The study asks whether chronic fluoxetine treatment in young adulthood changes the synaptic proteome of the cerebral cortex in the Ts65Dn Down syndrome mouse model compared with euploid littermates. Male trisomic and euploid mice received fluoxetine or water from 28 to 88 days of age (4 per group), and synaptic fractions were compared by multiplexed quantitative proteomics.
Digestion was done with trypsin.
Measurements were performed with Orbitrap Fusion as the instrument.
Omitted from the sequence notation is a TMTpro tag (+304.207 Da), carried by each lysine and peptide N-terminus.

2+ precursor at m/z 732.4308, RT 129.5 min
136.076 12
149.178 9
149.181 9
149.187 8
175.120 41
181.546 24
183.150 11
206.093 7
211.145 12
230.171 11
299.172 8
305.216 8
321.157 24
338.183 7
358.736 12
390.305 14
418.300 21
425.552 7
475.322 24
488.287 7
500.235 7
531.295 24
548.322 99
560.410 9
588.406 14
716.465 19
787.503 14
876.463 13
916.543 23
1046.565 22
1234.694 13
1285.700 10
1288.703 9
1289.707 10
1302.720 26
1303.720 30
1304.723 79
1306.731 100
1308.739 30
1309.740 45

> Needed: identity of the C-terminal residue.
R, arginine.

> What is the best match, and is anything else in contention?
LGIQAEPLYR
Confidence: near certain, 99%
Not ruled out: none found

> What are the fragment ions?
548.32 is y4, 175.12 is y1, 321.16 is y2-NH3, 475.32 is b2, 531.30 is y4-NH3, 916.54 is b6, 1046.57 is y9, 418.30 is b1, 716.47 is b4, 787.50 is b5, 390.31 is a1, 588.41 is b3, 876.46 is y7, 136.08 is imm Y, 211.15 is int(PL), 183.15 is int(PL-CO), 560.41 is a3, 305.22 is cleaved tag, 299.17 is int(GIQ), 338.18 is y2

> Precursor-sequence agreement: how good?
Using the theoretical m/z of 732.4307, one obtains an error of +0.1 ppm.

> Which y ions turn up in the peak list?
y1, y2, y4, y7 and y9.

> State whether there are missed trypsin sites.
Count: 0.

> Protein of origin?
Microtubule-associated protein 1A (Map1a, Q9QYR6), residues 169 to 178.